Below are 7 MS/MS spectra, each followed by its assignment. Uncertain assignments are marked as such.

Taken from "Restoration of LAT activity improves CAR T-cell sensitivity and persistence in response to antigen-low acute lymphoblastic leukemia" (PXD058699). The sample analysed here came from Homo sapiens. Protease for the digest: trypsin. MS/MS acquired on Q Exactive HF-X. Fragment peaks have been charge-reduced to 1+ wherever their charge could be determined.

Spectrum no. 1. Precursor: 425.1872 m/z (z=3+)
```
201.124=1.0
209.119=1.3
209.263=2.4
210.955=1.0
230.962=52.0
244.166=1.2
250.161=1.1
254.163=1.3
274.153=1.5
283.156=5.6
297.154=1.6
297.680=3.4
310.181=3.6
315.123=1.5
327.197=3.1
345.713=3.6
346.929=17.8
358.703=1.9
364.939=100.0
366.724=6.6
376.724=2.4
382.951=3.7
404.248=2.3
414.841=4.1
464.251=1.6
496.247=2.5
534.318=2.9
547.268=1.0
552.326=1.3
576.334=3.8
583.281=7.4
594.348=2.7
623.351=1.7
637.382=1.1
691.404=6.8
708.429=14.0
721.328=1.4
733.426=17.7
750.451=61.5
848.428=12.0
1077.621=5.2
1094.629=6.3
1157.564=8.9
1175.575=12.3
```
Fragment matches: y2 +ER(+6) 310.18, y4 +GE 496.25, y5 +S 583.28, b2 +SR(+6) 250.16, b5-H3PO4 2+ 297.15
ID: SR(+6)HS(ph)HSGEER(+6) (0.60) / something unlisted (0.40)
Neutral mass: 1272.540 Da

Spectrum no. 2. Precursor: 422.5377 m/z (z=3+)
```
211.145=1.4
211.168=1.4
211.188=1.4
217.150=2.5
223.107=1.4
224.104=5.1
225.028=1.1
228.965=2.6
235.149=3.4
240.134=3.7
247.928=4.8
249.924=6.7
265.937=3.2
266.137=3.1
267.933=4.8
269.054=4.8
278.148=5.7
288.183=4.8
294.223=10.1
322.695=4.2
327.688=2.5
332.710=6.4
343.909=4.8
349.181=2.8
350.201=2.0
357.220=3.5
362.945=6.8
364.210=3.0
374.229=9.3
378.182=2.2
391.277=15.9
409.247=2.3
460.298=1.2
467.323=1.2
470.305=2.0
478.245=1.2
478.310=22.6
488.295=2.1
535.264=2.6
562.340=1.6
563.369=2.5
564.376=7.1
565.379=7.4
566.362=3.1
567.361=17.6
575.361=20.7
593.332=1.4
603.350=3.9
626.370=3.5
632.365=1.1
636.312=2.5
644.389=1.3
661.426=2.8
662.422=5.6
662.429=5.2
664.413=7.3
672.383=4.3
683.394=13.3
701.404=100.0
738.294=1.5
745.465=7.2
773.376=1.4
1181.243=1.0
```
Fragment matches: y2 +LR(+6) 294.22, y3 +P 391.28, y4 +S 478.31, b2 +GS(ph) 225.03, y4-H2O 460.30
ID: GS(ph)VLAS(ph)LSPLR(+6) (0.40) / something unlisted (0.60)
Neutral mass: 1264.591 Da

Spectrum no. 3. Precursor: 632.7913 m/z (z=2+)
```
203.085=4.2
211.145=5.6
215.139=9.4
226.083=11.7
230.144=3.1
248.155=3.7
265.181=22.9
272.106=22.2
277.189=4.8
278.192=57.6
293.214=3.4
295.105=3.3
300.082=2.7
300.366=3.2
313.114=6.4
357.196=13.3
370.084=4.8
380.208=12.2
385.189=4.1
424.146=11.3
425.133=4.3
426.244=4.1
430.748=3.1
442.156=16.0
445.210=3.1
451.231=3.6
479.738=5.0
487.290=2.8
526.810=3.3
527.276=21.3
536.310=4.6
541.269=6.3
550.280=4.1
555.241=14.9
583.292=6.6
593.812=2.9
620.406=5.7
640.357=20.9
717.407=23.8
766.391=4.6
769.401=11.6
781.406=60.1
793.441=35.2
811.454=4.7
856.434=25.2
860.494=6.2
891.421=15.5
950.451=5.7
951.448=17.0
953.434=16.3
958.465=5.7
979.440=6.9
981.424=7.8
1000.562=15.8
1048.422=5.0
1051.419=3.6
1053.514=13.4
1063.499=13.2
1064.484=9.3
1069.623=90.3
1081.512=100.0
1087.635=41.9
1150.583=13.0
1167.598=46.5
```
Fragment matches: y2 +NK(+4) 265.18, y3 +D 380.21, y4 +F 527.28, y5 +L 640.36, y6 +E 769.40, y7 +S 856.43, y2-NH3 248.16, y9-H3PO4 1053.51
ID: IS(ph)QSELFDNK(+4) (0.90)
Molecular formula: C51H78[2H]4N13O22P | Monoisotopic mass: 1263.5686 Da | Precursor error: -0.4 ppm | Explained intensity: 14% | Protein's organism: Homo sapiens | Neutral mass: 1263.568 Da | Stretches of unproven order: I1-Q3, N9-K10

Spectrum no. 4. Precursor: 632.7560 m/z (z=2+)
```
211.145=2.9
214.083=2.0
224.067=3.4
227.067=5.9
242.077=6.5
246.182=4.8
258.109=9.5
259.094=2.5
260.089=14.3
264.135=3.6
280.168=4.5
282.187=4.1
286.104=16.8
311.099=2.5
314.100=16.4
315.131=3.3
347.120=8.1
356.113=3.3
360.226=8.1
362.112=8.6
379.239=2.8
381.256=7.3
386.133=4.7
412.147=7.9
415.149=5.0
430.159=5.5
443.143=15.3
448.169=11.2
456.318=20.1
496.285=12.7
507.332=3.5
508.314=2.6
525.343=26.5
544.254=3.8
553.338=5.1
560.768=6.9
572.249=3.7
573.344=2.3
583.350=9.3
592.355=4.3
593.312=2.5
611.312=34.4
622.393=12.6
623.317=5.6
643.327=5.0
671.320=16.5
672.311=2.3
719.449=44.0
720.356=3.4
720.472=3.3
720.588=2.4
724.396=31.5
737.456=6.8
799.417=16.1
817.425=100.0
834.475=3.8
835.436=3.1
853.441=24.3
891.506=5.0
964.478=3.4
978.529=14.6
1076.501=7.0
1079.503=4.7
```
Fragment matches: y2 +TR(+6) 282.19, y3 +V 381.26, y4 +D 496.29, y5 +D 611.31, y6 +I 724.40, y7 +E 853.44, y7-H2O 835.44, y8-H2O 964.48, b3-H3PO4 314.10, b4-H3PO4 443.14
ID: DS(ph)EEIDDVTR(+6) (0.99)
Molecular formula: C40[13C]6H76N13O26P | Monoisotopic mass: 1263.4963 Da | Precursor error: +0.9 ppm | Explained intensity: 24% | Protein's organism: Homo sapiens | Neutral mass: 1263.497 Da | Stretches of unproven order: D1-E3, T9-R10

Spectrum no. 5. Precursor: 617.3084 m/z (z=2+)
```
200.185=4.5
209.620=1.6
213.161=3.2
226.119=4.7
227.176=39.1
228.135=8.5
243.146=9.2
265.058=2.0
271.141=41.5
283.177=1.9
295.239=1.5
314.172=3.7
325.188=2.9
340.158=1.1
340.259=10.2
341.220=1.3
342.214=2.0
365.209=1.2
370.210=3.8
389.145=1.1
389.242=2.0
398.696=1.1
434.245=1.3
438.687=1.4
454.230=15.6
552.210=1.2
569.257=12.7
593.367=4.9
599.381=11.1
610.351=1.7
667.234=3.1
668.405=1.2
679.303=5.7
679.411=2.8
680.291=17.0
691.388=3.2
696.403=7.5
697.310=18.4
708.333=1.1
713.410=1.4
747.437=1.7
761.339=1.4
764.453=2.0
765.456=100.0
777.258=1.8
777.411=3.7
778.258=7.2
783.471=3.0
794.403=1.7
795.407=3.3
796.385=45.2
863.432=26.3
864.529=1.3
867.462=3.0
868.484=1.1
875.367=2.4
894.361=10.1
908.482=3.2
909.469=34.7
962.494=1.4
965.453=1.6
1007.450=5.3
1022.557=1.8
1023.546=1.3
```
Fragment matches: y8 894.36, y9 +L 1007.45, b2 +IL 227.18, b3 +L 340.26, y8-H3PO4 796.39, y8-H3PO4 2+ 398.70, y9-H3PO4 909.47, y10-H3PO4 1022.56
ID: ILLSS(ph)M(ox)PSASK(+4) (0.15) / ILLSSM(ox)PS(ph)ASK(+4) (0.10) / ILLSSM(ox)PSAS(ph)K(+4) (0.10) / ILLS(ph)SM(ox)PSASK(+4) (0.05) / something unlisted (0.60)
Neutral mass: 1232.602 Da

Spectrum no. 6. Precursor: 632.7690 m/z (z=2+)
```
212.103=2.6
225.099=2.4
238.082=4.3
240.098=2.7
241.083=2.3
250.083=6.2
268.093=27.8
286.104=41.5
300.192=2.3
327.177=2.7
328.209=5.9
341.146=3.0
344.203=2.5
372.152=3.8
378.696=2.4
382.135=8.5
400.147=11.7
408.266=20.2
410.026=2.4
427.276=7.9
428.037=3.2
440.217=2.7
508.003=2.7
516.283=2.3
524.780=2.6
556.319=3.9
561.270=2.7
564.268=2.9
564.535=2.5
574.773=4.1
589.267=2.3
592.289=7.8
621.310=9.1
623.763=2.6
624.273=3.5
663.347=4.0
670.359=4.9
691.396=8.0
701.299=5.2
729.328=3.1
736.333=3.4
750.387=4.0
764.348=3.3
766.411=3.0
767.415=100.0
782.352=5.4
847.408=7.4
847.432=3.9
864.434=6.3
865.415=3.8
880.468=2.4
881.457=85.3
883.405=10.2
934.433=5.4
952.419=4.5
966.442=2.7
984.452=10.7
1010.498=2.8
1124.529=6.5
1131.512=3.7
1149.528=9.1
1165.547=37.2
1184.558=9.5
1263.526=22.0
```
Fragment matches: y2 +FR(+6) 328.21, y3 +V 427.28, y4 +E 556.32, y5 +N 670.36, y6 +P 767.42, y7 +N 881.46, y8 +E 1010.50, y6-NH3 750.39, y7-NH3 864.43, b3-H3PO4 286.10, b4-H3PO4 400.15, parent-H2O 2+ 623.76, internal NP 212.10, internal ENP 341.15, internal PNEV 440.22
ID: S(ph)SENPNEVFR(+6) (0.70) / SS(ph)ENPNEVFR(+6) (0.25)
Protein's organism: Homo sapiens | Neutral mass: 1263.523 Da

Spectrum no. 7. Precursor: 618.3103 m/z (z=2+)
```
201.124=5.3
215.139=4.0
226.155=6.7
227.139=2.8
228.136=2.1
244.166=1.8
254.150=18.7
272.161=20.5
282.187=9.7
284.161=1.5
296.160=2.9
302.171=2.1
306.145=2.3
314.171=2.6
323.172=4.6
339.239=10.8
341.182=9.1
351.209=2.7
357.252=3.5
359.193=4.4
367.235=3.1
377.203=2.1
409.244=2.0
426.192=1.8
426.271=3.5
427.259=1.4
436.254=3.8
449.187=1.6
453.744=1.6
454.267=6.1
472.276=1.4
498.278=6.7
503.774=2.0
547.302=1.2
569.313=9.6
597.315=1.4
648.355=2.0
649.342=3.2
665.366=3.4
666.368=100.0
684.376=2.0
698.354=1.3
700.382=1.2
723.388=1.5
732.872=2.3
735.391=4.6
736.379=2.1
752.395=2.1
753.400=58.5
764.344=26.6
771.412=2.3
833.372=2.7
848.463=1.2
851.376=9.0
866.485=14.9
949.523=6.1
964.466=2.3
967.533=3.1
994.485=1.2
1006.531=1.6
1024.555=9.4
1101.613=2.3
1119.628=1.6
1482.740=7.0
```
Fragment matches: y2 +TR(+6) 282.19, y3 +S(ph) 449.19, y6 +PAF 764.34, y7 +S 851.38, y7 2+ 426.19, y8 +L 964.47, b3 +LGT 272.16, b5 +LS 472.28, y3-H3PO4 351.21, y4-H3PO4 498.28, y6-H3PO4 666.37, y7-H3PO4 753.40, y7-H2O 833.37, y7-H3PO4 2+ 377.20, y8-H3PO4 866.49, y9-H3PO4 967.53, y10-H3PO4 1024.56, b3-H2O 254.15, b4-H2O 367.24, b5-H2O 454.27, a3 244.17, internal LS 201.12, internal TL 215.14, internal TLS-H2O 284.16, internal TLS 302.17, internal GTLS 359.19
ID: LGTLSPAFS(ph)TR(+6) (0.95)
Molecular formula: C45[13C]6H85N14O19P | Monoisotopic mass: 1234.6054 Da | Precursor error: +0.5 ppm | Explained intensity: 72% | Protein's organism: Homo sapiens | Neutral mass: 1234.606 Da | Stretches of unproven order: L1-T3, P6-F8, T10-R11